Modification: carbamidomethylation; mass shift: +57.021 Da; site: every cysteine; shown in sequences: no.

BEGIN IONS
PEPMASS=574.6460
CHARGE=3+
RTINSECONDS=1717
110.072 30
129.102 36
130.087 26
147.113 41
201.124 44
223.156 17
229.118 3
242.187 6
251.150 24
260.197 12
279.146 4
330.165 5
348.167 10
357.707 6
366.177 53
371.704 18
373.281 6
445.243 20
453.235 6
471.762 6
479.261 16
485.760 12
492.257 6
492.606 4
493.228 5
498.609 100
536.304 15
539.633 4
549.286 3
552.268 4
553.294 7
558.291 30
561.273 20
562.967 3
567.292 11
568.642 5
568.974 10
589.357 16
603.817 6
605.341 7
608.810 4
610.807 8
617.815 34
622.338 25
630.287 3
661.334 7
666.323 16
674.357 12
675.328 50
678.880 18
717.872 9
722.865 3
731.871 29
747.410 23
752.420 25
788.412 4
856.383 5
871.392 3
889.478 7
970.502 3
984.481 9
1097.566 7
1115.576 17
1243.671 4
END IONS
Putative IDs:
#1 DIHIKPEHYSELIK (prob. 99%)
Formula: C79H124N20O23; Calculated mass: 1720.9148 Da; Precursor mass error: +0.8 ppm; Explained intensity: 81%; Bonds covered: 12 of 13; Precursor neutral mass: 1720.916 Da; Residues the ladder does not order: P6-E7
Identified fragments: {"498.609": "y12^3", "366.177": "b3", "675.328": "b11^2", "201.124": "a2", "147.113": "y1", "129.102": "y1-18", "558.291": "y9^2", "110.072": "imm H", "731.871": "b12^2", "130.087": "y1-17", "752.420": "y6", "622.338": "y10^2", "251.150": "int. IH", "747.410": "y12^2", "445.243": "y7^2", "678.880": "y11^2", "1115.576": "y9", "223.156": "int. IH-28", "589.357": "y5", "666.323": "b11-18^2", "479.261": "b4", "536.304": "y13^3", "485.760": "b8^2", "260.197": "y2", "567.292": "b9^2", "348.167": "b3-18", "568.974": "parent-17^3", "610.807": "b10^2", "889.478": "y7", "1097.566": "y9-18", "492.257": "int. KPEH", "373.281": "y3", "242.187": "y2-18", "330.165": "int. SEL", "568.642": "parent-18^3", "493.228": "int. YSEL", "1243.671": "y10", "788.412": "b13^2", "722.865": "b12-18^2", "549.286": "y9-18^2", "229.118": "b2"}

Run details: The sample: run type: standard. Peptides were fragmented with HCD. Source: synthetic peptides.